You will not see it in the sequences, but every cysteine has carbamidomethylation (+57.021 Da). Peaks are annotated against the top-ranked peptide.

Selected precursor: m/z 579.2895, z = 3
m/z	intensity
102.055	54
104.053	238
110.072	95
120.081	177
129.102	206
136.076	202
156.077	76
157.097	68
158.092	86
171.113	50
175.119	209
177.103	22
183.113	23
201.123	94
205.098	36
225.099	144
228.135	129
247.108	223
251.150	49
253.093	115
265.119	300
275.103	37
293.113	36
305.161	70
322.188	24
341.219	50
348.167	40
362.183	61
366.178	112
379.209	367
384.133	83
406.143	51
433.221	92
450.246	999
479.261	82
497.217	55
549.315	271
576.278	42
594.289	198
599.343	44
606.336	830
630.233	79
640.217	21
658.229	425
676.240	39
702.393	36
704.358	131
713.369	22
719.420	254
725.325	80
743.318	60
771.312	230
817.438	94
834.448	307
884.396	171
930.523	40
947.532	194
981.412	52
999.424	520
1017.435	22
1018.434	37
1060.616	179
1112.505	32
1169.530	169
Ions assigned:
y1 +R	175.119
y2 +F	322.188
y3 +G	379.209
y4 +A	450.246
y5 +V	549.315
y6 +G	606.336
y7 +I	719.420
y8 +D	834.448
y9 +I	947.532
y10 +L	1060.616
y11 2+ +H	599.343
b2 +EY	293.113
b5 +MN[Deamidated]H	676.240
b8 +LID	1017.435
y1-NH3	158.092
y2-NH3	305.161
y3-NH3	362.183
y4-NH3	433.221
y7-NH3	702.393
y13-H2O 2+	713.369
b2-H2O	275.103
b3-H2O	406.143
b5-H2O	658.229
b6-H2O	771.312
b7-H2O	884.396
b8-H2O	999.424
b9-H2O	1112.505
b10-H2O	1169.530
a1	102.055
a2	265.119
int(GV-CO)	129.102
int(GV)	157.097
int(IG)	171.113
int(GF-CO)	177.103
int(GF)	205.098
int(N[Deamidated]H-CO)	225.099
int(GVA)	228.135
int(HL)	251.150
int(N[Deamidated]H)	253.093
int(IGVA)	341.219
int(N[Deamidated]HL)	366.178
int(MN[Deamidated]H)	384.133
int(N[Deamidated]HLI)	479.261
int(MN[Deamidated]HL)	497.217
imm. M	104.053
imm. H	110.072
imm. F	120.081
imm. Y	136.076
Top hit: EYMN[Deamidated]HLIDIGVAGFR, probability 0.99
Elemental formula: C78H118N20O23S
Monoisotopic mass: 1734.8399 Da
Mass error: +3.9 ppm

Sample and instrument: Species of origin: Homo sapiens. Sample details: material: stimulated saliva; extract: LysC and trypsin digest; method: nano-LC C18 reversed phase, Q Exactive HF, top12 DDA HCD. Precursors were fragmented using HCD.